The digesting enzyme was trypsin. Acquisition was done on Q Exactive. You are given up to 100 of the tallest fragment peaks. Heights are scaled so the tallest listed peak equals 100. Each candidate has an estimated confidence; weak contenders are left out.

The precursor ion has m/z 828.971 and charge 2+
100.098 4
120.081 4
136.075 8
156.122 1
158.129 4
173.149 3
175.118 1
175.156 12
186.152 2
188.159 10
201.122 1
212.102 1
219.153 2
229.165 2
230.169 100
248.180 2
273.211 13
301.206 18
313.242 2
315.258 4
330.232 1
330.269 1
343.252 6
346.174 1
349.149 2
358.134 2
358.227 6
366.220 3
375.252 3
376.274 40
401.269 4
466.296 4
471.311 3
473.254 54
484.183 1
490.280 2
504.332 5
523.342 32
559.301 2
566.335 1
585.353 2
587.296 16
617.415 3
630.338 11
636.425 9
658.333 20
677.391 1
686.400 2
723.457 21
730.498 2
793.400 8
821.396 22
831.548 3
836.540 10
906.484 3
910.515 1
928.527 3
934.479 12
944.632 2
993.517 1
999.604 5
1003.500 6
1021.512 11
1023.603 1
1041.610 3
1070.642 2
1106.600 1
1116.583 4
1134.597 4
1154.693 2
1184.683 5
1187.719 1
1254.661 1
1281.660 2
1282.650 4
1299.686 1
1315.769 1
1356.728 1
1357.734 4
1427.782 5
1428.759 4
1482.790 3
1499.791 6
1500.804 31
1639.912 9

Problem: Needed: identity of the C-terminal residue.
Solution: The residue is lysine (K).

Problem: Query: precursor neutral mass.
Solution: By the relation M = (m/z − 1.00728) × 2, M is 1655.927 Da.

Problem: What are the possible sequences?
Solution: (tmt)-AGDNAYLSIFK(tmt) (0.99)

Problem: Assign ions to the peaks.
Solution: 376.274 (y1) | 523.342 (y2) | 636.425 (y3) | 723.457 (y4) | 836.540 (y5) | 999.604 (y6) | 1070.642 (y7) | 1184.683 (y8) | 1356.728 (y10) | 301.206 (b1) | 358.227 (b2) | 473.254 (b3) | 587.296 (b4) | 658.333 (b5) | 821.396 (b6) | 934.479 (b7) | 1021.512 (b8) | 1134.597 (b9) | 1281.660 (b10) | 1003.500 (b8-H2O) | 1116.583 (b9-H2O) | 273.211 (a1) | 330.232 (a2) | 559.301 (a4) | 630.338 (a5) | 793.400 (a6) | 906.484 (a7) | 993.517 (a8) | 1106.600 (a9) | 201.122 (int. LS) | 349.149 (int. NAY) | 358.134 (int. GDNA) | 120.081 (imm F) | 136.075 (imm Y) | 230.169 (intact tag)